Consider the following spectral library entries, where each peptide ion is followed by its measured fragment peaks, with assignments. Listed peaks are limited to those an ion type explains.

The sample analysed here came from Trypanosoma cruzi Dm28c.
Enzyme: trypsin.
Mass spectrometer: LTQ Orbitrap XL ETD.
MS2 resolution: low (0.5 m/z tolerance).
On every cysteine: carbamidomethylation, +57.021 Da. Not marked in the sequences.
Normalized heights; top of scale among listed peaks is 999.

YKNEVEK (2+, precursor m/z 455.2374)
275.2	57	b2-NH3
292.2	126	b2
373.9	154	y6++
375.3	110	y3
504.2	49	y4
535.3	28	b4
600.3	32	y5-H2O
601.3	67	y5-NH3
617.4	25	b5-NH3
618.3	999	y5
619.3	242	y5 isotope
634.4	33	b5
745.4	24	b6-H2O
746.3	125	y6 or b6-NH3
763.4	81	b6
764.4	23	b6 isotope
Confidence in the match: almost certain, 99%

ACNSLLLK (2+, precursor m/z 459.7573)
147.1	60	y1
204.1	55	a2
215.0	152	b2-NH3
232.1	202	b2
260.1	237	y2
346.2	55	b3
373.2	172	y3
374.2	49	y3 isotope
415.2	165	b4-H2O or y7-H2O++
424.3	561	y7++
486.4	48	y4
573.5	170	y5
659.4	48	b6
687.5	999	y6
688.5	183	y6 isotope
772.5	67	b7
Confidence in the match: almost certain, 99%

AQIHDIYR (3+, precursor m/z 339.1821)
175.1	28	y1
183.0	54	b2-NH3
200.1	89	b2
352.4	82	y5++
408.9	999	y6++
451.3	35	y3
452.3	11	y3 isotope
473.0	103	y7++
566.5	43	y4
567.4	18	y4 isotope
Confidence in the match: almost certain, 99%

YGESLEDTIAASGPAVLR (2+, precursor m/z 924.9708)
555.4	95	y5
612.4	506	y6
613.4	140	y6 isotope
679.3	56	b6
699.4	642	y7
700.5	174	y7 isotope
770.5	571	y8
771.5	153	y8 isotope
794.4	55	b7
841.5	999	y9
842.5	276	y9 isotope
954.6	169	y10
955.5	64	y10 isotope
990.5	91	b9-H2O
991.6	52	b9-H2O isotope
1008.6	107	b9
1055.7	148	y11
1056.6	109	y11 isotope
1079.6	142	b10
1080.5	57	b10 isotope
1132.5	69	b11-H2O
1150.5	77	b11
1170.6	208	y12
1171.6	77	y12 isotope
1219.6	76	b12-H2O
1220.5	57	b12-H2O isotope
1237.6	76	b12
1238.6	40	b12 isotope
1299.7	231	y13
1300.7	120	y13 isotope
Confidence in the match: almost certain, 99%

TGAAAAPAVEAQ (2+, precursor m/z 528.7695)
218.2	29	y2
301.2	26	b4
329.1	73	y3-H2O
347.1	120	y3
354.2	69	b5-H2O
372.2	102	b5
425.2	357	b6-H2O
443.3	371	b6
444.4	25	b6 isotope
499.3	52	y5-H2O
596.4	24	y6-H2O
611.5	49	b8
614.3	999	y6
615.4	75	y6 isotope
685.3	234	y7
686.2	44	y7 isotope
692.5	23	b9-H2O
710.4	390	b9
711.4	32	b9 isotope
756.5	49	y8
839.4	146	b10
910.5	128	b11
Confidence in the match: almost certain, 99%